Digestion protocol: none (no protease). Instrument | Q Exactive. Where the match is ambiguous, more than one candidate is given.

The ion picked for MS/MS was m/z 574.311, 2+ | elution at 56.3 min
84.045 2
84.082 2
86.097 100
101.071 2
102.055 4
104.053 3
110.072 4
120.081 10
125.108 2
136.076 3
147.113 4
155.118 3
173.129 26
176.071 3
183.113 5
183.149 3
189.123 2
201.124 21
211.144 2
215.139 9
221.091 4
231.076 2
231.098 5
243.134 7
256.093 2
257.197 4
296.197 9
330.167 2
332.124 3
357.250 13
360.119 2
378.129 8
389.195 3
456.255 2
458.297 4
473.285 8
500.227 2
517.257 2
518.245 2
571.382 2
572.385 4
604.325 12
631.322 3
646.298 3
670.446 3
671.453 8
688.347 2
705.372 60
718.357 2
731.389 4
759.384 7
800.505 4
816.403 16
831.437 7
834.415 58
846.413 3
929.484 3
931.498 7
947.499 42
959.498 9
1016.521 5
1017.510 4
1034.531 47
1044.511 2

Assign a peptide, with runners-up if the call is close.
- LSLETMRQLG [99%]

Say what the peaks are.
mz,ion
84.045,imm. E-18
86.097,imm. L/I
101.071,imm. Q
102.055,imm. E
104.053,imm. M
173.129,a2
183.113,b2-18
189.123,y2
201.124,b2
215.139,internal-LE-28
231.098,internal-ET
243.134,internal-LE
296.197,b3-18
330.167,internal-SLE
389.195,internal-TMR
456.255,y4-17
473.285,y4
517.257,internal-TMRQ
604.325,y5
688.347,y6-17
705.372,y6
816.403,y7-18
831.437,b7
834.415,y7
929.484,y8-18
931.498,a8
947.499,y8
959.498,b8
1016.521,y9-18
1017.510,y9-17
1034.531,y9

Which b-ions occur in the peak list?
b2, b7 and b8.